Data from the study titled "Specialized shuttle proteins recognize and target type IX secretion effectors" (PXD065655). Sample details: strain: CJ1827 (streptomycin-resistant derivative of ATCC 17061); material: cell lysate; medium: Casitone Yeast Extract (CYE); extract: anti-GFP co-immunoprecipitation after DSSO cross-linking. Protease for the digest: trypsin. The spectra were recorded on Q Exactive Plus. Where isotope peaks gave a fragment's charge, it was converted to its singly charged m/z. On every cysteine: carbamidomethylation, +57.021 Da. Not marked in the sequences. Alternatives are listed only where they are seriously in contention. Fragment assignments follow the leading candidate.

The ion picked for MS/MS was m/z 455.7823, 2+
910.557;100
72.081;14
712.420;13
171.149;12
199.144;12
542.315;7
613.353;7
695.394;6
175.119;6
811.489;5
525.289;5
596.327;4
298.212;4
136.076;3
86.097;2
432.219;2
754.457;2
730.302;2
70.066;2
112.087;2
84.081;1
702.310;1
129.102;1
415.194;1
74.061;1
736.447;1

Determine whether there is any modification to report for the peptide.
No, there is none to report.

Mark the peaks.
y1 (175.119), y4 (542.315), y5 (613.353), y6 (712.420), y7 (811.489), b2 (199.144), b3 (298.212), b7 (736.447), y4-NH3 (525.289), y5-NH3 (596.327), y6-NH3 (695.394), a2 (171.149), precursor (910.557), P immonium (70.066), V immonium (72.081), R-NH3 immonium (112.087)

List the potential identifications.
VVVAPNRR
ID confidence: 99%

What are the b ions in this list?
b2, b3 and b7.